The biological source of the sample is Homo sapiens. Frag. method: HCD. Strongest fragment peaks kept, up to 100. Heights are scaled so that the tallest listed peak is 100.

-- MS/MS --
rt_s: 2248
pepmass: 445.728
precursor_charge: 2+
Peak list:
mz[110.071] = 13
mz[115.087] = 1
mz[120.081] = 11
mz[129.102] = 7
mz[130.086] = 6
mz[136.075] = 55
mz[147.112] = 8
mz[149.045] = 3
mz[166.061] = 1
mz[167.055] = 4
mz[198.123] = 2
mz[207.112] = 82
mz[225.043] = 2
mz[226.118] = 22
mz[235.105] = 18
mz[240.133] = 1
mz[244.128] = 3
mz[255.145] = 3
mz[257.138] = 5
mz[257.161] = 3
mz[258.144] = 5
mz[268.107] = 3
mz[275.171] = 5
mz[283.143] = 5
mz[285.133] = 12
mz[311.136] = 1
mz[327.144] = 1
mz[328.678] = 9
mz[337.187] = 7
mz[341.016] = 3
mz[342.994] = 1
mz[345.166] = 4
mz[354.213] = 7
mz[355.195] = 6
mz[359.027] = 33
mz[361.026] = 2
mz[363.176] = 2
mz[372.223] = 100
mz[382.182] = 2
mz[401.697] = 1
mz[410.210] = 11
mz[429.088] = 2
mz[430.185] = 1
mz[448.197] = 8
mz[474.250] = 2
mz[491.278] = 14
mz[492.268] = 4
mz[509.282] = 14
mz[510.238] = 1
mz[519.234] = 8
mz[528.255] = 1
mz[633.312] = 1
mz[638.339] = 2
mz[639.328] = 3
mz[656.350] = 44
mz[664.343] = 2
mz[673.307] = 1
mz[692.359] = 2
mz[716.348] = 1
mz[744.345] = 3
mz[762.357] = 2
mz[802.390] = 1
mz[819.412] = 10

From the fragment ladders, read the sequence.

For precursor m/z 445.728 and charge 2+: neutral mass 889.441 Da.

y series read C-terminus first; origin at water plus a proton (19.018):
y1 147.112: +128.094 = K
y2 275.171: +128.059 = Q
y3 372.223: +97.052 = P
y4 509.282: +137.059 = H
y5 656.350: +147.068 = F
y6 819.412: +163.062 = Y
Difference between MH+ and the last y ion: 71.04 = A

The b-ion series, read from the N-terminus, with a start of 1.007 (one proton):
b2 235.105: +234.098 = a mass that would fit A + Y, or F + S, or H + P
b4 519.234: +284.129 = a mass that would fit F + H
b6 744.345: +225.111 = a mass that would fit P + Q
MH+ minus water minus the last b ion: 128.09 = K

The matched sequence, AYFHPQK, has a theoretical mass of 889.445 Da.

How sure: very strong
Fragment ions: y3 372.223; a2 207.112; immonium Y 136.075; y5 656.350; internal-PQ 226.118; b2 235.105; y4 509.282; immonium H 110.071; internal-FH 285.133; y6^2 410.210; immonium F 120.081; y6 819.412; y5^2 328.678; internal-YFH 448.197; y1 147.112; b4 519.234; y1-18 129.102; y3-18 354.213; y1-17 130.086; y3-17 355.195; y2 275.171; internal-YF-28 283.143; y2-17 258.144; internal-FH-28 257.138; y5-17 639.328; b6 744.345; y4^2 255.145; y2-18 257.161; internal-PQ-28 198.123; internal-HPQ 363.176; y6-17 802.390; y6-17^2 401.697; internal-YF 311.136; a6 716.348